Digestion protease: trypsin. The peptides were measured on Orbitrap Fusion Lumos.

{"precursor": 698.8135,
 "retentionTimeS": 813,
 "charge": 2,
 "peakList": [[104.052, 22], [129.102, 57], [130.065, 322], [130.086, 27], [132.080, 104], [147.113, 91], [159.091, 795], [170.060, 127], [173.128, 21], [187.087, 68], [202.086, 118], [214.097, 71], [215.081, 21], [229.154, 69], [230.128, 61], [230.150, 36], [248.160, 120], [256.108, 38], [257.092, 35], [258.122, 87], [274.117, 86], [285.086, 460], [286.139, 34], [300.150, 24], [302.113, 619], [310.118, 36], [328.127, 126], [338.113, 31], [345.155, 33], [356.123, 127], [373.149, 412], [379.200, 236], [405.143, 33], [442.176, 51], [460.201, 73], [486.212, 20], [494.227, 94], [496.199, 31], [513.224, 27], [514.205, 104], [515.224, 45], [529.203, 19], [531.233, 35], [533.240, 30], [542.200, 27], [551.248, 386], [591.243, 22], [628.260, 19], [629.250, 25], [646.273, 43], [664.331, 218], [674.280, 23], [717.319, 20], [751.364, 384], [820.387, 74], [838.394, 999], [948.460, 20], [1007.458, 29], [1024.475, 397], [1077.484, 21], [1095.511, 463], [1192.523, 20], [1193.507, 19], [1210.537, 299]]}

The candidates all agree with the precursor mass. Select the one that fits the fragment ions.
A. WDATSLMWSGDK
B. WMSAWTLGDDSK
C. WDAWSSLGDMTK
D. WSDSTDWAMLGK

C, peptide WDAWSSLGDMTK.

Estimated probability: 0.99
Fragment matches:
147.113: y1
248.160: y2
379.200: y3
494.227: y4
551.248: y5
664.331: y6
751.364: y7
838.394: y8
1024.475: y9
1095.511: y10
1210.537: y11
302.113: b2
373.149: b3
129.102: y1-H2O
130.086: y1-NH3
230.150: y2-H2O
533.240: y5-H2O
820.387: y8-H2O
1192.523: y11-H2O
1193.507: y11-NH3
274.117: a2
345.155: a3
230.128: internal AW-CO
258.122: internal AW
286.139: internal LGD
405.143: internal GDMT
104.052: Imm-M
159.091: Imm-W